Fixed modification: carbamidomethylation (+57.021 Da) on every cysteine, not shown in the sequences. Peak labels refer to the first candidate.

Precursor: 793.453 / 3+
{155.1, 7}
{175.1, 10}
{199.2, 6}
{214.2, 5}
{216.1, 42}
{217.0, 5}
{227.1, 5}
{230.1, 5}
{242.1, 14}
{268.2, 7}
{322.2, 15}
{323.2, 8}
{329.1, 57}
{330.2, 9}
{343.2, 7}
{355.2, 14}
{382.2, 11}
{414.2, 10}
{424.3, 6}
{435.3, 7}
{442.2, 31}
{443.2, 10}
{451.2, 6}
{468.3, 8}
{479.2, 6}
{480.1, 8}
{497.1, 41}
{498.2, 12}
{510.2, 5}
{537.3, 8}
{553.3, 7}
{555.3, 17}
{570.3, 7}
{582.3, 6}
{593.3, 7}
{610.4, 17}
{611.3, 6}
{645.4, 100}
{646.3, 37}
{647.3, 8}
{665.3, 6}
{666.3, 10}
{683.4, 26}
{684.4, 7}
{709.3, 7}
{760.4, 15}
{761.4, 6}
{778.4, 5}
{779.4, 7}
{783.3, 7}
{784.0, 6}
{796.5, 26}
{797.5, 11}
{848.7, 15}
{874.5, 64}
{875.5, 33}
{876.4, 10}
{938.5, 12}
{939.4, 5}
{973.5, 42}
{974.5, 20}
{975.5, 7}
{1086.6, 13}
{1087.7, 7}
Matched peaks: y1 = 175.1, b2 = 216.1, y2 = 322.2, b3 = 329.1, b4-H2O = 424.3, y3 = 435.3, b4 = 442.2, b4 M+1 = 443.2, b5-H2O = 537.3, b5 = 555.3, y5 = 645.4, y5 M+1 = 646.3, b6-H2O = 665.3, b6-NH3 = 666.3, b6 = 683.4, b6 M+1 = 684.4, y6 = 760.4, y6 M+1 = 761.4, b7-H2O = 778.4, b7-NH3 = 779.4, b7 = 796.5, b7 M+1 = 797.5, y15^2 = 848.7, y7 = 874.5, y7 M+1 = 875.5, y8 = 973.5, y8 M+1 = 974.5, y9 = 1086.6, y9 M+1 = 1087.7
Match: SQLILQIPGLNDLVNDPLLFR - very strong
Mods: none | Chemical formula: C109H180N28O31 | Intensity explained: 68% | Cleavages seen: 14 of 20 | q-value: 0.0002 | Taxon: Saccharomyces cerevisiae | Observed mass: 2377.337 Da

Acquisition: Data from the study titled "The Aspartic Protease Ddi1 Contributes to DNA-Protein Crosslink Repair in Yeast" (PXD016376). The sample was sourced from Saccharomyces cerevisiae. The study asks whether the conserved aspartic protease Ddi1 helps repair DNA-protein crosslinks in budding yeast. Chromatin from yeast lacking WSS1 and DDI1, complemented with either wild-type DDI1 or the protease-dead ddi1-D220A and treated with hydroxyurea, was compared by SILAC proteomics. Conditions of this sample: material: chromatin fraction. Proteolytic enzyme: trypsin. The measurements used Orbitrap Fusion as the mass spectrometer and HCD for fragmentation. Expect fragment mass errors of up to 0.5 m/z.